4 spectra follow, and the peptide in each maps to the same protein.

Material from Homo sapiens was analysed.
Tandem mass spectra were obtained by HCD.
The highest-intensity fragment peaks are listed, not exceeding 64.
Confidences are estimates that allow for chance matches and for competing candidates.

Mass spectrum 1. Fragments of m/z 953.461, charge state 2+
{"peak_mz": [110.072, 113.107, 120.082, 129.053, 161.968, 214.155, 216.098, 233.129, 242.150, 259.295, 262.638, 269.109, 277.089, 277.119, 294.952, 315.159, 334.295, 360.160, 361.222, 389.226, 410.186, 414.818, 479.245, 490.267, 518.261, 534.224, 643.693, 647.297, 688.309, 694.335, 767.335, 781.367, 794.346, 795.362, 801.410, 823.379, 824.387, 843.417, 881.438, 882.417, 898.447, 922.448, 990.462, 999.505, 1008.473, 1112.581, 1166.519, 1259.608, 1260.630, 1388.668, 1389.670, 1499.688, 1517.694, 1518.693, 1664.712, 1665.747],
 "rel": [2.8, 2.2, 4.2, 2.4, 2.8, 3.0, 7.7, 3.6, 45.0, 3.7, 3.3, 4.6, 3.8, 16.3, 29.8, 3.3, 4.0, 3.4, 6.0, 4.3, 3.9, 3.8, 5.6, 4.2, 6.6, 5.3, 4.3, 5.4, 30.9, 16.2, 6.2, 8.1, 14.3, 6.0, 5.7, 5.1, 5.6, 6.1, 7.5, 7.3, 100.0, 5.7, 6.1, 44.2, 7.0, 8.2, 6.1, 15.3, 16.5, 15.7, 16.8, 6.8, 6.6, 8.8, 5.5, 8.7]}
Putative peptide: GAIFEEM[+15.9949]LTPLHMSQSV, probability 99%
Assigned peaks: 110.072: imm(H); 120.082: imm(F); 214.155: a3; 216.098: SQ internal; 242.150: b3; 269.109: HM internal; 277.089: EM[+15.9949] internal; 277.119: FE internal; 361.222: a4; 389.226: b4; 479.245: PLHM internal; 490.267: a5; 518.261: b5; 534.224: y5-NH3; 647.297: b6; 688.309: y6; 694.335: PLHMSQ internal; 794.346: b7; 824.387: y14-NH3^2+; 898.447: y8; 990.462: b9-H2O; 999.505: y9; 1008.473: b9; 1112.581: y10; 1259.608: y11; 1388.668: y12; 1389.670: y12 iso1; 1499.688: y13-H2O; 1517.694: y13; 1518.693: y13 iso1

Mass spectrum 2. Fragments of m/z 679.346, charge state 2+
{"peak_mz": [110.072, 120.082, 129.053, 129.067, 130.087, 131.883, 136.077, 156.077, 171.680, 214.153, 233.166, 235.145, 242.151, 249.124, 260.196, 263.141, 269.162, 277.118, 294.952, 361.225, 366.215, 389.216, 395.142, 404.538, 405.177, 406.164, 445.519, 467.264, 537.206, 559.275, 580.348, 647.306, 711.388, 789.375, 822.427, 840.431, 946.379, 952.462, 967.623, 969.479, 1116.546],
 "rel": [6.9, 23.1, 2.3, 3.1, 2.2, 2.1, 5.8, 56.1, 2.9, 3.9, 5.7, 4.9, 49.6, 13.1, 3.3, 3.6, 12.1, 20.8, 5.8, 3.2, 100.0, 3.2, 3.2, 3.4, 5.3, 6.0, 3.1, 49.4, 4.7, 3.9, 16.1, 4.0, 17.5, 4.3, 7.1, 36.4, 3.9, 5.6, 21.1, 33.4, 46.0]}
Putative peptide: GAIFEEMLTPLH, probability 99%
Assigned peaks: 110.072: imm(H); 120.082: imm(F); 129.067: b2; 156.077: y1; 214.153: a3; 242.151: b3; 249.124: FE-CO internal; 269.162: y2; 277.118: FE internal; 361.225: a4; 366.215: y3; 389.216: b4; 406.164: FEE internal; 467.264: y4; 537.206: FEEM internal; 580.348: y5; 647.306: b6; 711.388: y6; 822.427: y7-H2O; 840.431: y7; 969.479: y8; 1116.546: y9

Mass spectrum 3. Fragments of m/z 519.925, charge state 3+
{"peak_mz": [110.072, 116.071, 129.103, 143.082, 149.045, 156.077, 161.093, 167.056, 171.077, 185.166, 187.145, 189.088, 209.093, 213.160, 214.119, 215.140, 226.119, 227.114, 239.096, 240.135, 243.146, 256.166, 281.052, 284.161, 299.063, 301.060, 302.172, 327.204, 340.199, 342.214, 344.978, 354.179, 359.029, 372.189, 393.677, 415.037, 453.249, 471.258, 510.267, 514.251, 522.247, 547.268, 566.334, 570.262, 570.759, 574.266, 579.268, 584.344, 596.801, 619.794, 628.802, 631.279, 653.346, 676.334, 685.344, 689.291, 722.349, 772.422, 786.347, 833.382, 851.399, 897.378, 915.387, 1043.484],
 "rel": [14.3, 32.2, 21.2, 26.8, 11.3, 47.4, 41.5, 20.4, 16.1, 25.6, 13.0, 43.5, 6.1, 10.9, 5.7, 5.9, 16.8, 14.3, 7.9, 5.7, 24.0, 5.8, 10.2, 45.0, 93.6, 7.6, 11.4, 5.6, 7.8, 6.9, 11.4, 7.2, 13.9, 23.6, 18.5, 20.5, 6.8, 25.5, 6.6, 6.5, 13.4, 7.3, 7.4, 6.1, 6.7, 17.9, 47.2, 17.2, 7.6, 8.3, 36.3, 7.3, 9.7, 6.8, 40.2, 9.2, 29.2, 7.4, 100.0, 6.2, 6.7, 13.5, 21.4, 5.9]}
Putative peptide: STLVNKEPDSM[+15.9949]LAH, probability 99%
Assigned peaks: 110.072: imm(H); 156.077: y1; 161.093: a2; 171.077: b2-H2O; 185.166: LV-CO internal; 187.145: TL-CO internal; 189.088: b2; 213.160: LV internal; 214.119: VN internal; 215.140: TL internal; 227.114: y2; 243.146: NK internal; 284.161: b3-H2O; 302.172: b3; 327.204: LVN internal; 340.199: y3; 342.214: VNK internal; 354.179: NKE-H2O internal; 372.189: NKE internal; 393.677: y7^2+; 471.258: VNKE internal; 510.267: y5-CH4SO; 514.251: prec-NH3^3+; 522.247: y9^2+; 547.268: y10-CH4SO^2+; 570.262: y10-H2O^2+; 570.759: y10-NH3^2+; 574.266: y5; 579.268: y10^2+; 596.801: y11-CH4SO^2+; 619.794: y11-H2O^2+; 628.802: y11^2+; 631.279: PDSM[+15.9949]LA internal; 653.346: y12-CH4SO^2+; 676.334: y12-H2O^2+; 685.344: y12^2+; 689.291: y6; 722.349: y7-CH4SO; 772.422: b7; 786.347: y7; 897.378: y8-H2O; 915.387: y8; 1043.484: y9

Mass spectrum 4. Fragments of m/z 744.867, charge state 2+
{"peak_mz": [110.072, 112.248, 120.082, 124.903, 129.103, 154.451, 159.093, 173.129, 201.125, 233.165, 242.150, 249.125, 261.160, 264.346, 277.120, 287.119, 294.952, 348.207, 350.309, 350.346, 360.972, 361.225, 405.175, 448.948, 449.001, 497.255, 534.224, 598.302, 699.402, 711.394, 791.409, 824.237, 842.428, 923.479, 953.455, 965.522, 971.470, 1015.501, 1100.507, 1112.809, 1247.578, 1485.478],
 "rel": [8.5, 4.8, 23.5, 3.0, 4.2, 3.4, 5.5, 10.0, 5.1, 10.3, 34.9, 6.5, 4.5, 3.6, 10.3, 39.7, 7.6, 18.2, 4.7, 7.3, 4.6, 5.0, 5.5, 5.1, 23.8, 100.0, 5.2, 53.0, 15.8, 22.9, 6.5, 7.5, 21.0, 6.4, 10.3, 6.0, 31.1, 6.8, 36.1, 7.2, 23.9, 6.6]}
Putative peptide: GAIFEEMLTPLHM, probability 99%
Assigned peaks: 110.072: imm(H); 120.082: imm(F); 233.165: IF-CO internal; 242.150: b3; 249.125: FE-CO internal; 261.160: IF internal; 277.120: FE internal; 287.119: y2; 497.255: y4; 598.302: y5; 711.394: y6; 842.428: y7; 953.455: y8-H2O; 971.470: y8; 1100.507: y9; 1247.578: y10

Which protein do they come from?
BTB/POZ domain-containing protein KCTD9 (KCTD9, Q7L273).

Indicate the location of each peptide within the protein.
STLVNKEPDSMLAH (105-118), GAIFEEMLTPLH (372-383), GAIFEEMLTPLHM (372-384), GAIFEEMLTPLHMSQSV (372-388).

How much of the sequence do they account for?
The coverage comes to 31 of 389 residues, or 8%.